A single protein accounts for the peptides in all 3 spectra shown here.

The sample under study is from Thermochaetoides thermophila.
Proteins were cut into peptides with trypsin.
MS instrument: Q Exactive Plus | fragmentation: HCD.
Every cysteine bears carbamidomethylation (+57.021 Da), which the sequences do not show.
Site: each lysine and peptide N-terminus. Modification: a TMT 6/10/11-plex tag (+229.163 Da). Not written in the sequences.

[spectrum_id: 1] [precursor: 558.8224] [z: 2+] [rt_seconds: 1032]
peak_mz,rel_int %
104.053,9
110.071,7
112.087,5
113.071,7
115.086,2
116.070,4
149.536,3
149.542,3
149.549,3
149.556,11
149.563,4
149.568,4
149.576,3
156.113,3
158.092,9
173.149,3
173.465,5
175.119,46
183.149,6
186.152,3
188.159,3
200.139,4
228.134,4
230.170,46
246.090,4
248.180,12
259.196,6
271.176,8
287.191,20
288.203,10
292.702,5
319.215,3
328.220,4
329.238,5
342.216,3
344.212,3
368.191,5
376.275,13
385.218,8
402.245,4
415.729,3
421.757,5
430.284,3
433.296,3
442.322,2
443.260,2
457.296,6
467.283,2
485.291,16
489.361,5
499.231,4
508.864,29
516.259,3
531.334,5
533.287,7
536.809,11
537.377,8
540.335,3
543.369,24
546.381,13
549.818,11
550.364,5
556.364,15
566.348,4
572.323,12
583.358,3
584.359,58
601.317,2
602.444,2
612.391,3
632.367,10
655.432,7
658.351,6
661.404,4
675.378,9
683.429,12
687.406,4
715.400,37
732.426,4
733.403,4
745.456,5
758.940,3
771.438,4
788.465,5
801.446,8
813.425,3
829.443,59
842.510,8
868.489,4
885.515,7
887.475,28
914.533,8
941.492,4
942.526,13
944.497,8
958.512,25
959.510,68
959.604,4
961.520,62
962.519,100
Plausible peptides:
#1 GPTVMNLR [secure, 99%]
Fragment ions: immonium M 104.053 | immonium R-NH3 112.087 | y1-NH3 158.092 | y1 175.119 | tag ion 230.170 | a1 259.196 | y2-NH3 271.176 | b1 287.191 | y2 288.203 | y3-NH3 385.218 | y3 402.245 | y7++ 415.729 | a3 457.296 | b3-H2O 467.283 | b3 485.291 | y4-NH3 516.259 | y4 533.287 | prec-H2O++ 549.818 | a4 556.364 | b4-H2O 566.348 | b4 584.359 | a5 687.406 | b5 715.400 | y6 733.403 | a6 801.446 | y7-NH3 813.425 | b6 829.443 | a7 914.533 | b7 942.526

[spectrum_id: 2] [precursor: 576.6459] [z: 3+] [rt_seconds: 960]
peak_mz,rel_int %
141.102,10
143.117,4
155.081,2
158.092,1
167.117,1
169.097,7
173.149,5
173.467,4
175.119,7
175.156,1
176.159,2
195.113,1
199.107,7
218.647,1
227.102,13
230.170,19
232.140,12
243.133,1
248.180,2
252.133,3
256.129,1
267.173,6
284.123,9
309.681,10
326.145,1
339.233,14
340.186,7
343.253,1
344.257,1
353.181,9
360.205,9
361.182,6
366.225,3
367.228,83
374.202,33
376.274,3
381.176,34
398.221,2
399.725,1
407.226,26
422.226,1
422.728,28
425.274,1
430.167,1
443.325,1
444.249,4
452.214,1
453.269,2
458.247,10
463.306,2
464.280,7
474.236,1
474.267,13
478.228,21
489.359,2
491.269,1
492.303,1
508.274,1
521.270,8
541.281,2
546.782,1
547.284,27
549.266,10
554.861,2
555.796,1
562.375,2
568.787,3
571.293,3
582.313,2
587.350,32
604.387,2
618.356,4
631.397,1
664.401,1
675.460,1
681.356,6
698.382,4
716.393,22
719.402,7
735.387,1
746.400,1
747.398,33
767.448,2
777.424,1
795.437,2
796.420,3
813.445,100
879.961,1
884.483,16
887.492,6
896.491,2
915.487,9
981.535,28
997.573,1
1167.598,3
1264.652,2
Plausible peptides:
#1 HPPGEPAPELLEGR [secure, 99%]
Fragment ions: internal-PA-CO 141.102 | internal-PG 155.081 | y1-NH3 158.092 | internal-PP-CO 167.117 | internal-PA 169.097 | y1 175.119 | internal-PP 195.113 | internal-EP-CO 199.107 | internal-EP 227.102 | tag ion 230.170 | y2 232.140 | internal-EL 243.133 | internal-PPG 252.133 | internal-PGE 284.123 | b4++ 309.681 | a1 339.233 | internal-PEL 340.186 | y3 361.182 | b1 367.228 | b5++ 374.202 | internal-PPGE 381.176 | y7-H2O++ 398.221 | y7++ 407.226 | b6++ 422.728 | internal-PGEPA 452.214 | internal-PELL 453.269 | b7++ 458.247 | b2 464.280 | y4 474.267 | internal-PPGEP 478.228 | y9++ 491.269 | internal-PAPEL 508.274 | y10-H2O++ 546.782 | y10-NH3++ 547.284 | internal-PPGEPA 549.266 | y10++ 555.796 | b9++ 571.293 | internal-PELLE 582.313 | y5 587.350 | b4 618.356 | y13++ 681.356 | y6-H2O 698.382 | y6 716.393 | a5 719.402 | b5 747.398 | y7-H2O 795.437 | y7-NH3 796.420 | y7 813.445 | y8 884.483 | a7 887.492 | b7 915.487 | y9 981.535 | y11 1167.598 | y12 1264.652

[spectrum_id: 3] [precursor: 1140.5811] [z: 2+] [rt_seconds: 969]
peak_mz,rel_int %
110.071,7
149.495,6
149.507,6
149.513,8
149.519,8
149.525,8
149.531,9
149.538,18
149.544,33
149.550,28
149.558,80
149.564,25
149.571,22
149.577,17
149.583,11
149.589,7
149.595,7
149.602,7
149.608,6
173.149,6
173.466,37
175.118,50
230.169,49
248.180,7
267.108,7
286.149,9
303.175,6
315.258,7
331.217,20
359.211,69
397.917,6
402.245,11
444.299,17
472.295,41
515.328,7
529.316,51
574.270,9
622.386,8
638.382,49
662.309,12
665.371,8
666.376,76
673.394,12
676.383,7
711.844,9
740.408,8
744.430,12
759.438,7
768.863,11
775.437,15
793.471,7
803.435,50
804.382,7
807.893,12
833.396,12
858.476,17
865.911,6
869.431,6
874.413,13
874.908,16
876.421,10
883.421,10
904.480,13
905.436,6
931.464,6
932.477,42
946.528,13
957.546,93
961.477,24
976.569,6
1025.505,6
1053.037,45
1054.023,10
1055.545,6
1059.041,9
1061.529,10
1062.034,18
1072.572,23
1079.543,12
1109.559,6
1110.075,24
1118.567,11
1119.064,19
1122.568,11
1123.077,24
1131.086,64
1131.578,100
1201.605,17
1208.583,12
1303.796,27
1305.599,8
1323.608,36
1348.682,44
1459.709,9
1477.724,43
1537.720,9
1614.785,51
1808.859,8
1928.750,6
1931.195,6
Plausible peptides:
#1 EIGHHEFEDVNAGTIVQR [secure, 99%]
Fragment ions: immonium H 110.071 | y1 175.118 | tag ion 230.169 | internal-HE 267.108 | y2-NH3 286.149 | y2 303.175 | a1 331.217 | b1 359.211 | y3 402.245 | a2 444.299 | b2 472.295 | y4 515.328 | b3 529.316 | a4 638.382 | b9++ 662.309 | b4 666.376 | y6 673.394 | b10++ 711.844 | y7 744.430 | b11++ 768.863 | a5 775.437 | b5 803.435 | b12++ 804.382 | y14++ 807.893 | y8 858.476 | b14-H2O++ 874.413 | b14-NH3++ 874.908 | y15++ 876.421 | b14++ 883.421 | a6 904.480 | b6 932.477 | y9 957.546 | y17++ 961.477 | y10-NH3 1055.545 | b7-H2O 1061.529 | y10 1072.572 | b7 1079.543 | prec-H2O++ 1131.578 | y11 1201.605 | b8 1208.583 | b9-H2O 1305.599 | b9 1323.608 | y12 1348.682 | y13-H2O 1459.709 | y13 1477.724 | y14 1614.785 | y16 1808.859

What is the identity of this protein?
ethanolamine-phosphate cytidylyltransferase (CTHT_0063050, G0SEA4, Chaetomium thermophilum).

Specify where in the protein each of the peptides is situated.
HPPGEPAPELLEGR (7-20), GPTVMNLR (62-69), EIGHHEFEDVNAGTIVQR (373-390).

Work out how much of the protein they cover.
Coverage = 40/424 residues = 9%.